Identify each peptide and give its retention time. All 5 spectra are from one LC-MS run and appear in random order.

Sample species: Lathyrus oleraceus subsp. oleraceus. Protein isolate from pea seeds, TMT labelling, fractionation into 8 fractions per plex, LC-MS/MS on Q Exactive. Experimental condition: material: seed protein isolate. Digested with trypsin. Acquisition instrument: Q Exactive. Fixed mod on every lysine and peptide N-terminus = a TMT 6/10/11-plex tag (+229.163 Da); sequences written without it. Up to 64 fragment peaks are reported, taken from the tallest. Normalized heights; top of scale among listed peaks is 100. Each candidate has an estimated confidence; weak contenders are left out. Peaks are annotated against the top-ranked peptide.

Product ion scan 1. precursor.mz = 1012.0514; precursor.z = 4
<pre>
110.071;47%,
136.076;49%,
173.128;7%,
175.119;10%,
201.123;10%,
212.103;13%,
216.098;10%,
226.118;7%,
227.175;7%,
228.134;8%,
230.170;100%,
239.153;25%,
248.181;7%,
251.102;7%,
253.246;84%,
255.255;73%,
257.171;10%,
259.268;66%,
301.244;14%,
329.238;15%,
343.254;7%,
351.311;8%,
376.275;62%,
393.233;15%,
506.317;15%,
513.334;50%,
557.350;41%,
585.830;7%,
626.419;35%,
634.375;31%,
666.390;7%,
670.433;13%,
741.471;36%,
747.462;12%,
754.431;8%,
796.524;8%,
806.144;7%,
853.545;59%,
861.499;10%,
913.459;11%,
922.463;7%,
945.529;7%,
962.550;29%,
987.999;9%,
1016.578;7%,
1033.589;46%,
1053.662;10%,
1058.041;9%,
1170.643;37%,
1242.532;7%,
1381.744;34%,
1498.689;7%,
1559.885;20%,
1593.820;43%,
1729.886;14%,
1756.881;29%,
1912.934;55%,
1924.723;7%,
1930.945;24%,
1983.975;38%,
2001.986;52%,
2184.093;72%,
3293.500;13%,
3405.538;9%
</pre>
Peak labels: 376.275 is y1 +K, 513.334 is y2 +H, 257.171 is y2++, 626.419 is y3 +L, 796.524 is y5 +GI, 853.545 is y6 +G, 1053.662 is y8 +SI, 393.233 is b1 +Y, 506.317 is b2 +L, 634.375 is b3 +Q, 747.462 is b4 +I, 861.499 is b5 +N, 962.550 is b6 +T, 1033.589 is b7 +A, 1170.643 is b8 +H, 585.830 is b8++, 1381.744 is b10 +PN, 1593.820 is b12 +PD, 1756.881 is b13 +Y, 922.463 is b14++ +S, 1930.945 is b15 +S, 2001.986 is b16 +A, 1058.041 is b17++ +I, 945.529 is b6-NH3, 913.459 is b14-H2O++, 1912.934 is b15-H2O, 1983.975 is b16-H2O, 2184.093 is b18-H2O, 173.128 is int IS-CO, 201.123 is int IS, 212.103 is int PN, 216.098 is int NT, 227.175 is int LI, 228.134 is int IN, 251.102 is int YS, 110.071 is imm(H), 136.076 is imm(Y), 230.170 is tag ion
Match: YLQINTAHPNPDYSSAISYLISQADSIGGILHK (fairly high)
Elution time: 93.2 minutes

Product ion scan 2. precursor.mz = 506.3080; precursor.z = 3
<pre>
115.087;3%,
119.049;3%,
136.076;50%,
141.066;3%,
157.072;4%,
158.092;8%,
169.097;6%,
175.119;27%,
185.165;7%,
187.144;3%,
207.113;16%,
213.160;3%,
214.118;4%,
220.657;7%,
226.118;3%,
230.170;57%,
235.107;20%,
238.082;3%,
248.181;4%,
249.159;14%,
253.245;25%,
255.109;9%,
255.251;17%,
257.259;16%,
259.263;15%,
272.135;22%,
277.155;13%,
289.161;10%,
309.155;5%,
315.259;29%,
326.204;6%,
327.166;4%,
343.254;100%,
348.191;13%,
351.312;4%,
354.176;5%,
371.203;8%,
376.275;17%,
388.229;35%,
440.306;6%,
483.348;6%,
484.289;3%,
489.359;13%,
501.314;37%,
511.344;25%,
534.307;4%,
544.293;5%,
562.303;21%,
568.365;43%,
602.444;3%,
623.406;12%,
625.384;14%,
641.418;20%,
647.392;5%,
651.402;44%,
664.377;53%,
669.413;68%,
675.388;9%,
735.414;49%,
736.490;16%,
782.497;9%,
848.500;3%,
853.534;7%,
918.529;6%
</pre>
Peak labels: 175.119 is y1 +R, 289.161 is y2 +N, 388.229 is y3 +V, 501.314 is y4 +L, 664.377 is y5 +Y, 735.414 is y6 +A, 848.500 is y7 +I, 343.254 is b1 +L, 440.306 is b2 +P, 511.344 is b3 +A, 568.365 is b4 +G, 669.413 is b5 +T, 782.497 is b6 +I, 853.534 is b7 +A, 158.092 is y1-NH3, 272.135 is y2-NH3, 371.203 is y3-NH3, 484.289 is y4-NH3, 651.402 is b5-H2O, 315.259 is a1, 483.348 is a3, 641.418 is a5, 169.097 is int PA, 185.165 is int LV-CO, 207.113 is int AY-CO, 213.160 is int LV, 214.118 is int VN, 226.118 is int PAG, 235.107 is int AY, 249.159 is int YL-CO, 277.155 is int YL, 327.166 is int PAGT, 348.191 is int IAY, 136.076 is imm(Y), 230.170 is tag ion
Match: LPAGTIAYLVNR (high)
Elution time: 68.6 minutes

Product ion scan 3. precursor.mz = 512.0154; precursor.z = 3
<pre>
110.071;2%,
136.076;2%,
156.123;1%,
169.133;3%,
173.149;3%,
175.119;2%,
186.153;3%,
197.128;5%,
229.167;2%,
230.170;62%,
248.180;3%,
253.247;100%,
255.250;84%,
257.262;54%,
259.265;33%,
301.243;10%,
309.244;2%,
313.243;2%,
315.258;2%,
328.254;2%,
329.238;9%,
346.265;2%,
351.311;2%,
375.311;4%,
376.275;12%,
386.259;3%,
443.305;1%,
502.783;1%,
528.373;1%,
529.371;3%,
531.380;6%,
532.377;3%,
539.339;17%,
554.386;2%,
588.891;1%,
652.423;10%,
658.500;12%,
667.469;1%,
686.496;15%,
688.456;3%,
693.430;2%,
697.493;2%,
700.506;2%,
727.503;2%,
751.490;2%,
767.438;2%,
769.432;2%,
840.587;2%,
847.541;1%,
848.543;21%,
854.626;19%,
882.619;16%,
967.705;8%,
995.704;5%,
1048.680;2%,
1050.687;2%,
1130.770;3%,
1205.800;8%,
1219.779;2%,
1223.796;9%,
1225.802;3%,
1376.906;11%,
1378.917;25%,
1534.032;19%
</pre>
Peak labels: 376.275 is y1 +K, 539.339 is y2 +Y, 652.423 is y3 +I, 751.490 is y4 +V, 848.543 is y5 +P, 1205.800 is y6 +K, 329.238 is b1 +V, 686.496 is b2 +K, 882.619 is b4 +PV, 995.704 is b5 +I, 301.243 is a1, 658.500 is a2, 854.626 is a4, 967.705 is a5, 1534.032 is p, 554.386 is int KPV, 667.469 is int KPVI, 136.076 is imm(Y), 230.170 is tag ion
Match: VKPVIYK (high)
Elution time: 44.9 minutes

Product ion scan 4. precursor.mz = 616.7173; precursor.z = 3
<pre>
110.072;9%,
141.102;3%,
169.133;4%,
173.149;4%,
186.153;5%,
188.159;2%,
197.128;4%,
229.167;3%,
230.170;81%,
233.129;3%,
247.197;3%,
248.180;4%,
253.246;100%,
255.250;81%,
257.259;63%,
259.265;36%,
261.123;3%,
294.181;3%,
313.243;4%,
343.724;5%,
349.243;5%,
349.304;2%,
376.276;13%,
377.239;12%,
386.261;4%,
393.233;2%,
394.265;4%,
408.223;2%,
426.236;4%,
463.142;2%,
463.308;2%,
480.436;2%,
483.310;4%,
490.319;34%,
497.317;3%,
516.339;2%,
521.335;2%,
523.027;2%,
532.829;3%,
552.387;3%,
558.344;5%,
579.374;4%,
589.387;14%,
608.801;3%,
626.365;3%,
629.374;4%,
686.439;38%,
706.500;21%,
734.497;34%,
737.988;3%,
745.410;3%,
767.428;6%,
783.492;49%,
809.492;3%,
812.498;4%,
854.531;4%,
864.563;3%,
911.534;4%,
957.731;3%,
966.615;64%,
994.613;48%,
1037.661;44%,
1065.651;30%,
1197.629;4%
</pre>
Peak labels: 376.276 is y1 +K, 490.319 is y2 +N, 589.387 is y3 +V, 686.439 is y4 +P, 343.724 is y4++, 783.492 is y5 +P, 854.531 is y6 +A, 377.239 is b1 +F, 734.497 is b2 +K, 994.613 is b4 +PY, 1065.651 is b5 +A, 349.243 is a1, 706.500 is a2, 966.615 is a4, 1037.661 is a5, 294.181 is int PPV, 408.223 is int PPVN, 230.170 is tag ion
Match: FKPYAPPVNK (high)
Elution time: 48.3 minutes

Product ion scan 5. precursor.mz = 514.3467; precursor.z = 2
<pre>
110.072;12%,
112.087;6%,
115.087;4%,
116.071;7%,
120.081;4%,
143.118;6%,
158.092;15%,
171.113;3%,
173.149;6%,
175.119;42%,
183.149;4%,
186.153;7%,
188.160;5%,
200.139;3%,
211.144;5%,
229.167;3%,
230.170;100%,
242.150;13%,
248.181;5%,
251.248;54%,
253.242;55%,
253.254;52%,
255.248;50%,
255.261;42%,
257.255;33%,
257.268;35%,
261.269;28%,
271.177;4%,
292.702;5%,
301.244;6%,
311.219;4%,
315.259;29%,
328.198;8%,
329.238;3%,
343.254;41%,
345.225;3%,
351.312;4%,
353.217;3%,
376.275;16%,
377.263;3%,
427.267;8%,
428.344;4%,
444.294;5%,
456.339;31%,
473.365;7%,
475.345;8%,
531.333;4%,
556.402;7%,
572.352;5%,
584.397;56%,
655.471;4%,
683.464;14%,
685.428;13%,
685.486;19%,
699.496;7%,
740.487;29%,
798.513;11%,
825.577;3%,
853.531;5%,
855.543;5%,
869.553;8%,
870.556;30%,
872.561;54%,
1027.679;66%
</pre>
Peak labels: 175.119 is y1 +R, 345.225 is y3 +GL, 444.294 is y4 +V, 572.352 is y5 +Q, 343.254 is b1 +L, 456.339 is b2 +L, 584.397 is b3 +Q, 683.464 is b4 +V, 740.487 is b5 +G, 158.092 is y1-NH3, 271.177 is y2-NH3, 328.198 is y3-NH3, 427.267 is y4-NH3, 315.259 is a1, 428.344 is a2, 556.402 is a3, 655.471 is a4, 1027.679 is p, 112.087 is imm(R-NH3), 230.170 is tag ion
Match: LLQVGLR (high)
Elution time: 53.7 minutes